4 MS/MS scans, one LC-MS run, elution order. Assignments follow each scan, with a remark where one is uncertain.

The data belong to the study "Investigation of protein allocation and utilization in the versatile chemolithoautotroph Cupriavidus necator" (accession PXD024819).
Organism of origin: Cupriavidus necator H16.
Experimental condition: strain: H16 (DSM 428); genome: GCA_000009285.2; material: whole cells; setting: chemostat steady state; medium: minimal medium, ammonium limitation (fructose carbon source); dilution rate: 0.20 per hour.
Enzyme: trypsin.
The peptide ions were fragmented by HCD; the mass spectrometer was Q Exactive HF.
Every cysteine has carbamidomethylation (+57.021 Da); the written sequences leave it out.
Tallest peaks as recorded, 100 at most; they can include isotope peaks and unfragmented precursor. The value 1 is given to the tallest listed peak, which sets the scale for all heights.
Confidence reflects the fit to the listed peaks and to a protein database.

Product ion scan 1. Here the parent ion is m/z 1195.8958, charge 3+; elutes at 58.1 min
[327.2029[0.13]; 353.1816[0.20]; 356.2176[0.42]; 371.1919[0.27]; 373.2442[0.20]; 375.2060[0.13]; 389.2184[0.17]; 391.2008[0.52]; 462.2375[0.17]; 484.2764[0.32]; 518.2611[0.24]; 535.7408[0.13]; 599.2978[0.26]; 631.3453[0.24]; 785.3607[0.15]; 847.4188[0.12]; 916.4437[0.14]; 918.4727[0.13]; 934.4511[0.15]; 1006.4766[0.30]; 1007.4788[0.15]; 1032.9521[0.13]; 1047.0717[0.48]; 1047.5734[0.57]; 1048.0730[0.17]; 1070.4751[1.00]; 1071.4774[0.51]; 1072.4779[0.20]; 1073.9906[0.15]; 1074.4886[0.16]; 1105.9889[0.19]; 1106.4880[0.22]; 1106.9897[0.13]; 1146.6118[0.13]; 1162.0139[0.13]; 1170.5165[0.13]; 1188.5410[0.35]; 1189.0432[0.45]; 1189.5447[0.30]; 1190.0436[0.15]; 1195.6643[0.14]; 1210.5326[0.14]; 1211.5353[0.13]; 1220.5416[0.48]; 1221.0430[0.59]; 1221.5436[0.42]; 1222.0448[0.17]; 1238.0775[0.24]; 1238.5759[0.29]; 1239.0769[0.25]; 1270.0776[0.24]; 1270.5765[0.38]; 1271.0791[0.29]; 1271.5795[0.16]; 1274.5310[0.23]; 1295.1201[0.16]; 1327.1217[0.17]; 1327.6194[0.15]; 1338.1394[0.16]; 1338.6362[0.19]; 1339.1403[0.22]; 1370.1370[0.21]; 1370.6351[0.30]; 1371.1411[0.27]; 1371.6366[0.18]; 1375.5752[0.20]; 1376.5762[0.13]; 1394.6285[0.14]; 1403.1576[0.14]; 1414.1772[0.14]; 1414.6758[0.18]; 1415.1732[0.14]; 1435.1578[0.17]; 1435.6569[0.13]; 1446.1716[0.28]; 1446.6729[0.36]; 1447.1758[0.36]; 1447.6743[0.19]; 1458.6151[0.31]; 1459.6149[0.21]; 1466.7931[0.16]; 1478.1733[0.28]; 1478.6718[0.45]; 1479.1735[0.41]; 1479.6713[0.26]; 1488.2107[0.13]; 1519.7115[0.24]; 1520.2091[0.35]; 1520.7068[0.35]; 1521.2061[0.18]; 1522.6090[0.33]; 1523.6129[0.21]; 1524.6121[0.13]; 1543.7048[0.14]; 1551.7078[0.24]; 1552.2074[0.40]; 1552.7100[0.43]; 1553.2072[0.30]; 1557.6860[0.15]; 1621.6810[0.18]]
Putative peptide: IELQFSESLVTQFSGANLVM[Dioxidation]TGMPGMADHAPM[Oxidation]K
Probability: 45%
Other contenders: IELQFSESLVTQFSGANLVMTGM[Dioxidation]PGMADHAPM[Oxidation]K, 40%
The peaks do not settle the modification site.
Protein match: Copper homeostasis periplasmic binding protein CopC (copC, Q0JZ59)
Ion assignments (top candidate):
327.2029: y3-CH4SO
353.1816: int. ELQ-H2O
356.2176: b3
371.1919: int. ELQ
389.2184: int. LQF
391.2008: y3
462.2375: y4
484.2764: b4
518.2611: int. ELQF
535.7408: y10 2+
599.2978: y5
631.3453: b5
785.3607: y7
847.4188: b7
916.4437: b8-H2O
934.4511: b8
1006.4766: y10-CH4SO
1007.4788: y10-CH4SO isotope
1070.4751: y10
1071.4774: y10 isotope
1072.4779: y10 2nd isotope
1073.9906: y21-CH4SO 2+
1074.4886: y21-CH4SO 2+ isotope
1105.9889: y21 2+
1106.4880: y21 2+ isotope
1106.9897: y21 2+ 2nd isotope
1146.6118: b10
1188.5410: y23-CH4SO 2+
1189.0432: y23-CH4SO 2+ isotope
1189.5447: y23-CH4SO 2+ 2nd isotope
1190.0436: y23-CH4SO 2+ 3rd isotope
1220.5416: y23 2+
1221.0430: y23 2+ isotope
1221.5436: y23 2+ 2nd isotope
1222.0448: y23 2+ 3rd isotope
1238.0775: y24-CH4SO 2+
1238.5759: y24-CH4SO 2+ isotope
1239.0769: y24-CH4SO 2+ 2nd isotope
1270.0776: y24 2+
1270.5765: y24 2+ isotope
1271.0791: y24 2+ 2nd isotope
1271.5795: y24 2+ 3rd isotope
1338.1394: y26-CH4SO 2+
1338.6362: y26-CH4SO 2+ isotope
1339.1403: y26-CH4SO 2+ 2nd isotope
1370.1370: y26 2+
1370.6351: y26 2+ isotope
1371.1411: y26 2+ 2nd isotope
1371.6366: y26 2+ 3rd isotope
1446.1716: y28-CH4SO 2+
1446.6729: y28-CH4SO 2+ isotope
1447.1758: y28-CH4SO 2+ 2nd isotope
1447.6743: y28-CH4SO 2+ 3rd isotope
1458.6151: y14-CH4SO
1459.6149: y14-CH4SO isotope
1478.1733: y28 2+
1478.6718: y28 2+ isotope
1479.1735: y28 2+ 2nd isotope
1479.6713: y28 2+ 3rd isotope
1519.7115: y29-CH4SO 2+
1520.2091: y29-CH4SO 2+ isotope
1520.7068: y29-CH4SO 2+ 2nd isotope
1521.2061: y29-CH4SO 2+ 3rd isotope
1522.6090: y14
1523.6129: y14 isotope
1524.6121: y14 2nd isotope
1551.7078: y29 2+
1552.2074: y29 2+ isotope
1552.7100: y29 2+ 2nd isotope
1553.2072: y29 2+ 3rd isotope
1557.6860: y15-CH4SO
1621.6810: y15

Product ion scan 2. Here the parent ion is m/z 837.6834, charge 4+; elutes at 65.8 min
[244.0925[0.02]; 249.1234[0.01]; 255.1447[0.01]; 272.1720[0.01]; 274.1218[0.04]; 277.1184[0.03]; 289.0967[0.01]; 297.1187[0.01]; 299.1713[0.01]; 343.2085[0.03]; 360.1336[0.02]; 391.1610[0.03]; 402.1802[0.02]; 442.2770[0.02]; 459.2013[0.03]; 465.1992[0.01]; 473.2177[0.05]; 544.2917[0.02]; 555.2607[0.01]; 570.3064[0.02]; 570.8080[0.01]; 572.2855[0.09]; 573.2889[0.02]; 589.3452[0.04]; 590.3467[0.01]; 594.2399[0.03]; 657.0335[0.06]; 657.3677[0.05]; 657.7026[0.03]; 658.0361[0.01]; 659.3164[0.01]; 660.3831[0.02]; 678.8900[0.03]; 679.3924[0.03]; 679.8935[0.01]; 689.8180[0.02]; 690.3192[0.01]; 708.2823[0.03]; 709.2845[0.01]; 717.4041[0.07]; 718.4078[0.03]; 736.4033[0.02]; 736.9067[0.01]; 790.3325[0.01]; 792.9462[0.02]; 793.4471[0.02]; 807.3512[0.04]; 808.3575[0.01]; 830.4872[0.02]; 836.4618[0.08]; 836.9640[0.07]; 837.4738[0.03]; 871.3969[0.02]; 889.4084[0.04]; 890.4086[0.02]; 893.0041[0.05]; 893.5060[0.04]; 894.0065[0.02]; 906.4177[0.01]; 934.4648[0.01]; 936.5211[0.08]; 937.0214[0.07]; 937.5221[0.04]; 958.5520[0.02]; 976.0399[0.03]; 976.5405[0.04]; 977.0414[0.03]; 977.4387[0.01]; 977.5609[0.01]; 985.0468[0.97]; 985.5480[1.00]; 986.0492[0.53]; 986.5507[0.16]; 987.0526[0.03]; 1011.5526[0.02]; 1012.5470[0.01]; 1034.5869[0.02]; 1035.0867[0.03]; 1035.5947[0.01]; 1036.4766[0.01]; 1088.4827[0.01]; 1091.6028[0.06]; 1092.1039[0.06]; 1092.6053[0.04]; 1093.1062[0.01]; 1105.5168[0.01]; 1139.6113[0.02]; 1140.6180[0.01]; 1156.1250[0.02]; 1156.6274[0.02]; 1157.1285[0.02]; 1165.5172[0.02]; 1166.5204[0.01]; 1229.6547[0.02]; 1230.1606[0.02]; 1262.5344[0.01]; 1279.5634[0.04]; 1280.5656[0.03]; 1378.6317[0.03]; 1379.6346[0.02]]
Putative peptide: LCQAVSTEFENVPSLSLDRLEQLGAFVAPR isolated at M+1
Probability: 99%
Other contenders: n/a
Explained intensity: 89%; Backbone bonds with an ion: 23 of 29; Protein match: N5-carboxyaminoimidazole ribonucleotide synthase (purK, Q0KE51)
Ion assignments:
244.0925: int. EN
249.1234: int. EF-CO
255.1447: y2-NH3
272.1720: y2
274.1218: b2
277.1184: int. EF
289.0967: int. CQ
299.1713: int. QAV
343.2085: y3
360.1336: int. CQA
391.1610: int. FEN
402.1802: b3
442.2770: y4
459.2013: int. CQAV
465.1992: int. STEF
473.2177: b4
544.2917: a5
555.2607: b5-NH3
572.2855: b5
573.2889: b5 isotope
589.3452: y5
590.3467: y5 isotope
657.0335: y18 3+
657.3677: y18 3+ isotope
657.7026: y18 3+ 2nd isotope
658.0361: y18 3+ 3rd isotope
659.3164: b6
660.3831: y6
678.8900: y12 2+
679.3924: y12 2+ isotope
679.8935: y12 2+ 2nd isotope
717.4041: y7
718.4078: y7 isotope
736.4033: y13 2+
736.9067: y13 2+ isotope
792.9462: y14 2+
793.4471: y14 2+ isotope
830.4872: y8
871.3969: b8-H2O
889.4084: b8
890.4086: b8 isotope
893.0041: y16 2+
893.5060: y16 2+ isotope
894.0065: y16 2+ 2nd isotope
936.5211: y17 2+
937.0214: y17 2+ isotope
937.5221: y17 2+ 2nd isotope
958.5520: y9
976.0399: y18-H2O 2+
976.5405: y18-H2O 2+ isotope
977.0414: y18-H2O 2+ 2nd isotope
985.0468: y18 2+
985.5480: y18 2+ isotope
986.0492: y18 2+ 2nd isotope
986.5507: y18 2+ 3rd isotope
1034.5869: y19 2+
1035.0867: y19 2+ isotope
1035.5947: y19 2+ 2nd isotope
1036.4766: b9
1091.6028: y20 2+
1092.1039: y20 2+ isotope
1092.6053: y20 2+ 2nd isotope
1093.1062: y20 2+ 3rd isotope
1156.1250: y21 2+
1156.6274: y21 2+ isotope
1157.1285: y21 2+ 2nd isotope
1165.5172: b10
1166.5204: b10 isotope
1229.6547: y22 2+
1230.1606: y22 2+ isotope
1262.5344: b11-NH3
1279.5634: b11
1280.5656: b11 isotope
1378.6317: b12
1379.6346: b12 isotope

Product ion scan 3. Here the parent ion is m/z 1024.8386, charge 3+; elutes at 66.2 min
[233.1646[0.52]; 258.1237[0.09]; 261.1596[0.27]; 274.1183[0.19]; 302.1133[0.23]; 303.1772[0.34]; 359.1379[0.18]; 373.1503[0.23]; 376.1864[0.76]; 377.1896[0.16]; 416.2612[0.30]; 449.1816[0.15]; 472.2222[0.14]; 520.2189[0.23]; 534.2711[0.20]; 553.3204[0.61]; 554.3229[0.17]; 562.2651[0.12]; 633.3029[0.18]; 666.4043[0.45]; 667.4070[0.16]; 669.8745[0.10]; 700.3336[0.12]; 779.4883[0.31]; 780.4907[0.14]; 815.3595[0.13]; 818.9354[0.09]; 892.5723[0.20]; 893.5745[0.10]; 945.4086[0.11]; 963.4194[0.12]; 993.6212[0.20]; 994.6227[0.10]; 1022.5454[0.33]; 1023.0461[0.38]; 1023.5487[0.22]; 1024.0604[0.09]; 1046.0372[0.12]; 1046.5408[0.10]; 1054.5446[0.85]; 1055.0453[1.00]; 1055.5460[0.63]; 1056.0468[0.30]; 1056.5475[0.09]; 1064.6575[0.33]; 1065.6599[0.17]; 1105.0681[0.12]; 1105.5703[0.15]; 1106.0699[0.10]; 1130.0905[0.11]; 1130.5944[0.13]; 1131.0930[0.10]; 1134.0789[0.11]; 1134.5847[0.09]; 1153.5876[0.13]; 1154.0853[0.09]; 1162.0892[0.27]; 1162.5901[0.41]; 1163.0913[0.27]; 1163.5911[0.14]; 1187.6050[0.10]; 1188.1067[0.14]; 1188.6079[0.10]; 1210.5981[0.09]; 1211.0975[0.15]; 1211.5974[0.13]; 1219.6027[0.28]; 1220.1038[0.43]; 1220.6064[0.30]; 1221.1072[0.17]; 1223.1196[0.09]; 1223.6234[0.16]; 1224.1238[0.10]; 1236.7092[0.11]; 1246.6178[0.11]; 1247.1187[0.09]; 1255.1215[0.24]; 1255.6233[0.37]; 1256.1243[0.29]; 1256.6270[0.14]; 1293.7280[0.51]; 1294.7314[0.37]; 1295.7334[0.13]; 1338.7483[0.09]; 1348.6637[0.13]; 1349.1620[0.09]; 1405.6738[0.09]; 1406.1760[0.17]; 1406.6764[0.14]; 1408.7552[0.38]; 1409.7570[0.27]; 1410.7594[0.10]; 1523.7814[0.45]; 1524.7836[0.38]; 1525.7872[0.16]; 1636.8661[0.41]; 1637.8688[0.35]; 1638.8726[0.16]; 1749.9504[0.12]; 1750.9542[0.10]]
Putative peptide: IFDWADGGTPNM[Oxidation]ILDDGGDATLLLHLGAR isolated at M+2
Probability: 99%
Other contenders: n/a
Explained intensity: 94%; Backbone bonds with an ion: 21 of 28; Protein match: Adenosylhomocysteinase (ahcY, Q0KF25)
Ion assignments:
233.1646: a2
258.1237: int. WA
261.1596: b2
274.1183: int. DW-CO
302.1133: int. DW
303.1772: y3
359.1379: int. PNM[Oxidation]
373.1503: int. DWA
376.1864: b3
377.1896: b3 isotope
416.2612: y4
449.1816: int. FDW
472.2222: int. PNM[Oxidation]I
520.2189: int. FDWA
534.2711: a4
553.3204: y5
554.3229: y5 isotope
562.2651: b4
633.3029: b5
666.4043: y6
667.4070: y6 isotope
700.3336: int. PNM[Oxidation]ILD
779.4883: y7
780.4907: y7 isotope
818.9354: y16 2+
892.5723: y8
893.5745: y8 isotope
945.4086: b9-H2O
963.4194: b9
993.6212: y9
994.6227: y9 isotope
1022.5454: y20-CH4SO 2+
1023.0461: y20-CH4SO 2+ isotope
1023.5487: y20-CH4SO 2+ 2nd isotope
1046.0372: y20-NH3 2+
1046.5408: y20-NH3 2+ isotope
1054.5446: y20 2+
1055.0453: y20 2+ isotope
1055.5460: y20 2+ 2nd isotope
1056.0468: y20 2+ 3rd isotope
1064.6575: y10
1065.6599: y10 isotope
1105.0681: y21 2+
1105.5703: y21 2+ isotope
1106.0699: y21 2+ 2nd isotope
1130.0905: y23-CH4SO 2+
1130.5944: y23-CH4SO 2+ isotope
1131.0930: y23-CH4SO 2+ 2nd isotope
1162.0892: y23 2+
1162.5901: y23 2+ isotope
1163.0913: y23 2+ 2nd isotope
1163.5911: y23 2+ 3rd isotope
1187.6050: y24-CH4SO 2+
1188.1067: y24-CH4SO 2+ isotope
1188.6079: y24-CH4SO 2+ 2nd isotope
1210.5981: y24-H2O 2+
1211.0975: y24-NH3 2+
1211.5974: y24-NH3 2+ isotope
1219.6027: y24 2+
1220.1038: y24 2+ isotope
1220.6064: y24 2+ 2nd isotope
1221.1072: y24 2+ 3rd isotope
1223.1196: y25-CH4SO 2+
1223.6234: y25-CH4SO 2+ isotope
1224.1238: y25-CH4SO 2+ 2nd isotope
1236.7092: y12
1255.1215: y25 2+
1255.6233: y25 2+ isotope
1256.1243: y25 2+ 2nd isotope
1256.6270: y25 2+ 3rd isotope
1293.7280: y13
1294.7314: y13 isotope
1295.7334: y13 2nd isotope
1405.6738: y27 2+
1406.1760: y27 2+ isotope
1406.6764: y27 2+ 2nd isotope
1408.7552: y14
1409.7570: y14 isotope
1410.7594: y14 2nd isotope
1523.7814: y15
1524.7836: y15 isotope
1525.7872: y15 2nd isotope
1636.8661: y16
1637.8688: y16 isotope
1638.8726: y16 2nd isotope
1749.9504: y17
1750.9542: y17 isotope

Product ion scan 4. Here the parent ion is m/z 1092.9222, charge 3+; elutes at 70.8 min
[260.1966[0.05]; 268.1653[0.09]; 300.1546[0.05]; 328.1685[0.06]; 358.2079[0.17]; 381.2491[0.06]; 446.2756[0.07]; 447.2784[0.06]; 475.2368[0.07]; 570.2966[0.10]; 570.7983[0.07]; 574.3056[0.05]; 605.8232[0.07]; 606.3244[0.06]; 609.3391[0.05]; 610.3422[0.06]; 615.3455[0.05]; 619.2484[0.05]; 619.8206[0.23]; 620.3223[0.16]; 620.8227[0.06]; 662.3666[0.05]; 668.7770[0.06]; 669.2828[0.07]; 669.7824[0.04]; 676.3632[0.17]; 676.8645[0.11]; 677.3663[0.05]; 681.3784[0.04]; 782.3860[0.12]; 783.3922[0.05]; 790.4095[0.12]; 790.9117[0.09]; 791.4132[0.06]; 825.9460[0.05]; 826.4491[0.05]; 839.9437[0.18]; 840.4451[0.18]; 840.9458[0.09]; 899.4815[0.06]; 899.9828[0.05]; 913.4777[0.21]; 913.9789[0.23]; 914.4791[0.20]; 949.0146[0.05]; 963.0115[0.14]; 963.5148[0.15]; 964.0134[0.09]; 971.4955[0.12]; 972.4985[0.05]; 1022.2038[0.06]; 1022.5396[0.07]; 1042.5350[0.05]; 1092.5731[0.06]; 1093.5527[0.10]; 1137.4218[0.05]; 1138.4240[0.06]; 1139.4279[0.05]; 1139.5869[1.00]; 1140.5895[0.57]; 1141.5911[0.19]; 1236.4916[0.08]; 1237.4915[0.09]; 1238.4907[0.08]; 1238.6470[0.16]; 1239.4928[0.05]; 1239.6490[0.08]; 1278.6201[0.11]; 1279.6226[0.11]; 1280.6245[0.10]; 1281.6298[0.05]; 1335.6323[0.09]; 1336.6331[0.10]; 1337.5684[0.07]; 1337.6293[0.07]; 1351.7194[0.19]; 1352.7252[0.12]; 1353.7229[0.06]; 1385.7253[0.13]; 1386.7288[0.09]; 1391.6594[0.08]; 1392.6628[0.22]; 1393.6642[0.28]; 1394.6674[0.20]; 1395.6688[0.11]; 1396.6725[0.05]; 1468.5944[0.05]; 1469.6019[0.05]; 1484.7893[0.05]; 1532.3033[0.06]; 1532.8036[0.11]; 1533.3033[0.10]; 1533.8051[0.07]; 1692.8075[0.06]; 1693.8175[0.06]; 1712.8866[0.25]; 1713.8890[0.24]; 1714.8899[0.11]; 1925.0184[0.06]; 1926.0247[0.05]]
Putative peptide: IVPGLLM[Oxidation]GALQFGHLPMVFVPAGPMASGLPNK isolated at M+1
Probability: 90%
Other contenders: n/a
Explained intensity: 38%; Backbone bonds with an ion: 10 of 31; Protein match: Phosphogluconate dehydratase (edd1, Q0KCF2)
Ion assignments:
268.1653: int. PGL
328.1685: int. PMV
358.2079: y3
381.2491: int. PGLL
475.2368: int. PMVF
570.2966: y12 2+
570.7983: y12 2+ isotope
574.3056: int. PMVFV
615.3455: y6
971.4955: y10
972.4985: y10 isotope
1042.5350: y11
1139.5869: y12
1140.5895: y12 isotope
1141.5911: y12 2nd isotope
1238.6470: y13
1239.6490: y13 isotope
1385.7253: y14
1386.7288: y14 isotope
1484.7893: y15
1532.3033: y30 2+
1532.8036: y30 2+ isotope
1533.3033: y30 2+ 2nd isotope
1533.8051: y30 2+ 3rd isotope
1712.8866: y17
1713.8890: y17 isotope
1714.8899: y17 2nd isotope